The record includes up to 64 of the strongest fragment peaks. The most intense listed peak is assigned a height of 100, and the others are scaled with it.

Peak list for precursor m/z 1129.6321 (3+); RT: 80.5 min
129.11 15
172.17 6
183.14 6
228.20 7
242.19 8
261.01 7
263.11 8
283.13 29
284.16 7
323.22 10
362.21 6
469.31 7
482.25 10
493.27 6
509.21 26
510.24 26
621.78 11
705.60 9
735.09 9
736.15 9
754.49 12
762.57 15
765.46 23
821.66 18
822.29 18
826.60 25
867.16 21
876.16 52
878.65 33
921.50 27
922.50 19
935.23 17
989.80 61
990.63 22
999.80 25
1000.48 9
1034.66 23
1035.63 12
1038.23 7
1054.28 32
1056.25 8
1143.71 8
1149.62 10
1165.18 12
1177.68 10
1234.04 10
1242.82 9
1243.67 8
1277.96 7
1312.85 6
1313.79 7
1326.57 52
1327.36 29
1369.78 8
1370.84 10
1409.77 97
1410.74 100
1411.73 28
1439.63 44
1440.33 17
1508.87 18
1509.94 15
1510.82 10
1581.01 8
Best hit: AGVPGQPEPPKPSAPVQLKVPYDLPLPSGVVPR
Est. probability: 0.99
Next best: none
Mods: none | Monoisotopic mass: 3385.8762 Da | Precursor mass error: -0.5 ppm | Intensity explained: 63% | Protein: Galectin (lgals3.L, Q7ZSY1) | Protein positions: 108-140 | Measured neutral mass: 3385.874 Da
Fragment ions:
y9: 921.50
y10: 1034.66
y11: 1149.62
y12: 1312.85
y13: 1409.77
y13^2: 705.60
y14: 1508.87
y22^2: 1165.18
y24^2: 1277.96
y25^2: 1326.57
y27^2: 1439.63
y30^3: 1054.28
b2: 129.11
b3: 228.20
b6: 510.24
b13^2: 621.78
b14: 1313.79
b15: 1410.74
b18^2: 876.16
b20^2: 989.80
b24^2: 1234.04
y25-H2O^3: 878.65
b6-NH3: 493.27
a6: 482.25
b18-H2O^2 or y16-NH3^2: 867.16
y9 isotope: 922.50
y10 isotope: 1035.63
b15 isotope: 1411.73
y14 isotope: 1509.94

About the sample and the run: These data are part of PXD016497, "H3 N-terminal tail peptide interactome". The sample originates from Xenopus laevis. The study asks why the histone variant H3.3, and in particular its serine 31, is required for Xenopus gastrulation. Biotinylated H3.3 N-terminal tail peptides (wild type, S31A, phospho-mimic S31D) were used as baits in pull-downs from interphase or mitotic Xenopus egg extracts to identify proteins attracted or repelled by the S31 change. Sample details: material: egg extract; extract: biotinylated H3.3 N-terminal tail peptide pull-down, streptavidin beads. The peptides come from proteins digested with trypsin. Spectra were recorded on Orbitrap Fusion using HCD fragmentation. MS2 resolution: low (0.5 m/z tolerance).